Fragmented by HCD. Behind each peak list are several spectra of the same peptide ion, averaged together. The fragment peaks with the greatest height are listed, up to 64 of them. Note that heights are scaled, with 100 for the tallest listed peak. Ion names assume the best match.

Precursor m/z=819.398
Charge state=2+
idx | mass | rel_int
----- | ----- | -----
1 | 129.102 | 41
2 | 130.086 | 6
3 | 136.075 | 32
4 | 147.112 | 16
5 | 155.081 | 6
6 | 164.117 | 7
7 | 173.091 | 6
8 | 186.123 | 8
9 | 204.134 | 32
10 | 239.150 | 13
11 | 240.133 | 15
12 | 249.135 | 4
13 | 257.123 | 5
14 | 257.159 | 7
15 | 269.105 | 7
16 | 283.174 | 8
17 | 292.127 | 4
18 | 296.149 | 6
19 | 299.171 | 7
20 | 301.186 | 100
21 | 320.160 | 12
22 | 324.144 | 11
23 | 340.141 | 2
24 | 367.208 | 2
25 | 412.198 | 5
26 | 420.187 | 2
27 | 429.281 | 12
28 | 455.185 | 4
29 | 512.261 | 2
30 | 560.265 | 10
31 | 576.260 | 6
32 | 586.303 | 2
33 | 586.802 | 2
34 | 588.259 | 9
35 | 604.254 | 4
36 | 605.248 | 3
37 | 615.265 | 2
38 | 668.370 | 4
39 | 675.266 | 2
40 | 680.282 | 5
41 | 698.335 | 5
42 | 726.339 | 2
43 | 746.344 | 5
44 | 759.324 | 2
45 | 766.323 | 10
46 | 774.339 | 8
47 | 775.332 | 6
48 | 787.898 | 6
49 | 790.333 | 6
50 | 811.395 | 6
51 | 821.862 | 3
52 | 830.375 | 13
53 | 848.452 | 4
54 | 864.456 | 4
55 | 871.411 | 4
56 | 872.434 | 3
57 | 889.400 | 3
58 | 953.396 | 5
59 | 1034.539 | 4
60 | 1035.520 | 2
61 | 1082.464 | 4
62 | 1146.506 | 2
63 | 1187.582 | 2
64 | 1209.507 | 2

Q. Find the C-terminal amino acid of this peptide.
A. K, lysine.

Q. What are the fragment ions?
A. [(147.112, "y1"), (204.134, "y2"), (301.186, "y3"), (429.281, "y4"), (1034.539, "y8"), (586.303, "y9²⁺"), (320.160, "b3"), (604.254, "b5"), (790.333, "b6"), (953.396, "b7"), (1209.507, "b9"), (746.344, "b12²⁺"), (130.086, "y1-NH3"), (186.123, "y2-H2O"), (283.174, "y3-H2O"), (668.370, "y6-NH3"), (726.339, "b6-CH4SO"), (889.400, "b7-CH4SO"), (129.102, "a2"), (576.260, "a5"), (155.081, "int PG"), (257.123, "int QQ"), (257.159, "int QK"), (292.127, "int YQ"), (296.149, "int HW-CO"), (324.144, "int HW"), (420.187, "int YQQ"), (615.265, "int HWYQ"), (136.075, "Imm-Y"), (586.802, "y9²⁺+i"), (605.248, "b5+i")]

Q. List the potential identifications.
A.
- VGYM[Oxidation]HWYQQKPGK [good, 85%]
- VGYMH[Oxidation]WYQQKPGK [speculative, 15%]
Positional isomers that this scan does not fully resolve.